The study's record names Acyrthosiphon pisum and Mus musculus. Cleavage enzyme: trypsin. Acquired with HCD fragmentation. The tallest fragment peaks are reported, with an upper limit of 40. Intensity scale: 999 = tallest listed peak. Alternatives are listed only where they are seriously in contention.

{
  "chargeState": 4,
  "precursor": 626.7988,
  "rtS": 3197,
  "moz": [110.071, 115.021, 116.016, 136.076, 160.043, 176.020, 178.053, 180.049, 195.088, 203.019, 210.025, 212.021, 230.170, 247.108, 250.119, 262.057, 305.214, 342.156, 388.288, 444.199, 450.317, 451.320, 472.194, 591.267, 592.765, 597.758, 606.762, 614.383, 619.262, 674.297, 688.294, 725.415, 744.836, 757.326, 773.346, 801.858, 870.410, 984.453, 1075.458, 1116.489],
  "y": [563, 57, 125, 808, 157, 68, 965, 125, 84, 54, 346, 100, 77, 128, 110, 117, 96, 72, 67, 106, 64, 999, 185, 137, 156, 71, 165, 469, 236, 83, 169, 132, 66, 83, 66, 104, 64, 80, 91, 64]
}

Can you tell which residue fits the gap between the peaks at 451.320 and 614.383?
A gap of 163.063 fits tyrosine (Y), residue mass 163.063.

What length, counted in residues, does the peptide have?
Its length is 19 residues.

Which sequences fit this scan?
NYGHFPGTNSHYLGGC[Carbamidomethyl]QYK[TMTpro]
Certainty: firm, 99%

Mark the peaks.
110.071: Imm-H | 136.076: Imm-Y | 195.088: int. GH | 250.119: a2 | 305.214: whole tag | 342.156: int. GHF | 444.199: a4 | 451.320: y1 | 472.194: b4 | 591.267: a5 | 597.758: b11-H2O²⁺ | 606.762: b11²⁺ | 614.383: y2 | 619.262: b5 | 688.294: b12²⁺ | 725.415: y3-NH3 | 744.836: b13²⁺ | 801.858: b15²⁺ | 1075.458: b10

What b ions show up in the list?
b4, b5, b10, b11, b12, b13 and b15.